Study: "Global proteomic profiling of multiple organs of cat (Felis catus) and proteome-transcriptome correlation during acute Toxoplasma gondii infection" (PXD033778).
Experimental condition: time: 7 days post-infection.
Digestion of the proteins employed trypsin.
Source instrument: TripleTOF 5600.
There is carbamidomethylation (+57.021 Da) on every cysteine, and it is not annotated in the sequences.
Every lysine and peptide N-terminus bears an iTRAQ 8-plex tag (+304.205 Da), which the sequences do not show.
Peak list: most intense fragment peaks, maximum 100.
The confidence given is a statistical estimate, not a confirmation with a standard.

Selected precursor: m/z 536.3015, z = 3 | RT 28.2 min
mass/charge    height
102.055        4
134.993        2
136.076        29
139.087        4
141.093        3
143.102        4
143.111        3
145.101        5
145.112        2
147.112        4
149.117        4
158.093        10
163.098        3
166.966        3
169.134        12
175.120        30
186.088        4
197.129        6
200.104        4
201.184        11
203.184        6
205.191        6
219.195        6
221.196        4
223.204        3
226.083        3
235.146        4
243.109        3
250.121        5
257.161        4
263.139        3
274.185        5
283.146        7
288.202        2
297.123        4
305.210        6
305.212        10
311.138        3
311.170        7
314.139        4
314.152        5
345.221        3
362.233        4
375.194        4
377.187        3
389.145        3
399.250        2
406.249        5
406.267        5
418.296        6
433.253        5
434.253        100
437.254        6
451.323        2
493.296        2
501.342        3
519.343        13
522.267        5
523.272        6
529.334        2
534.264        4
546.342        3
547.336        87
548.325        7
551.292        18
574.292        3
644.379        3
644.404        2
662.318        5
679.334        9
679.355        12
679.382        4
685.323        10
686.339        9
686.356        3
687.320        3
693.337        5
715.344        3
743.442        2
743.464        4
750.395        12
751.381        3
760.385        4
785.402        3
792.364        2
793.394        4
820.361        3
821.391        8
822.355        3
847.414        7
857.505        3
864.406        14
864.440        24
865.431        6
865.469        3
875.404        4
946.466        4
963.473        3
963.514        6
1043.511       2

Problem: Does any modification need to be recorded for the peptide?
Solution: Nope.

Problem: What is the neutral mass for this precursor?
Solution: The expression (m/z − 1.00728) × 3 evaluates to 1605.883 Da.

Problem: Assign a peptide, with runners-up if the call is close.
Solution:
1. ELPVNAQNYVR - fairly confident

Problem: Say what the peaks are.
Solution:
102.06 immonium E
136.08 immonium Y
158.09 y1-17
169.13 internal PV-28
175.12 y1
186.09 internal NA
197.13 internal PV
200.10 internal AQ
235.15 internal YV-28
243.11 internal QN
257.16 y2-17
263.14 internal YV
274.19 y2
305.21 tag ion
311.17 internal PVN
377.19 internal NYV
406.27 a1
434.25 b1
437.25 y3
519.34 a2
522.27 y9-17^2+
529.33 b2-18
534.26 y4-17
547.34 b2
551.29 y4
644.40 b3
662.32 y5-17
679.36 y5
743.46 b4
750.40 y6
847.41 y7-17
857.51 b5
864.44 y7
946.47 y8-17
963.51 y8
1043.51 y9-17

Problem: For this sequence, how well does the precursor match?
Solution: The theoretical value, m/z 536.3000, yields a relative error of +2.8 ppm.

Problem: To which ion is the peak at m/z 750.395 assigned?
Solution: The peak at m/z 750.395 is assigned to y6, which represents the last 6 residues (AQNYVR), charge 1+.

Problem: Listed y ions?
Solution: y1, y2, y3, y4, y5, y6, y7 and y8.